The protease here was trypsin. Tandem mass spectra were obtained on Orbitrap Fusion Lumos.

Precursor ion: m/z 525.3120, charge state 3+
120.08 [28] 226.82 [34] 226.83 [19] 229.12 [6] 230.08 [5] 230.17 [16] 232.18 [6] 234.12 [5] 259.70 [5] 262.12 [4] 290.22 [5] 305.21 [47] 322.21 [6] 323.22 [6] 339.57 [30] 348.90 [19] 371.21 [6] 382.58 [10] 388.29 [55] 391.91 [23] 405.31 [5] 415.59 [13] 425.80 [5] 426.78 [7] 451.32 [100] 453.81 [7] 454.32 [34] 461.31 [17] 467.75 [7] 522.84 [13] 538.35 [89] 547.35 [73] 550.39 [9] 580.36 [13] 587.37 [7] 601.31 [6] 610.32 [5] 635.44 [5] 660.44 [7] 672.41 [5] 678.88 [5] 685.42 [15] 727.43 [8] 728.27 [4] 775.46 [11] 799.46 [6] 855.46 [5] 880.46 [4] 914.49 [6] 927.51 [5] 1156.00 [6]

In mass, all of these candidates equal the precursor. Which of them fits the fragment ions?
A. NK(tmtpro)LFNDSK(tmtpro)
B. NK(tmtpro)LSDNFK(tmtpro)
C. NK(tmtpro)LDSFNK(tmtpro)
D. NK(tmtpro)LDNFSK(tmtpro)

(D)
Matches (b and y ions) = 5 for A, 4 for B, 6 for C and 8 for D.

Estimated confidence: 0.99
Annotated peaks:
- immonium F, 120.08
- internal LD, 229.12
- internal DN, 230.08
- internal NF-CO, 234.12
- internal NF, 262.12
- cleaved tag, 305.21
- b3-NH3²⁺, 322.21
- y1, 451.32
- y2, 538.35
- b2, 547.35
- b3, 660.44
- y3, 685.42
- b4, 775.46
- y4, 799.46
- y5, 914.49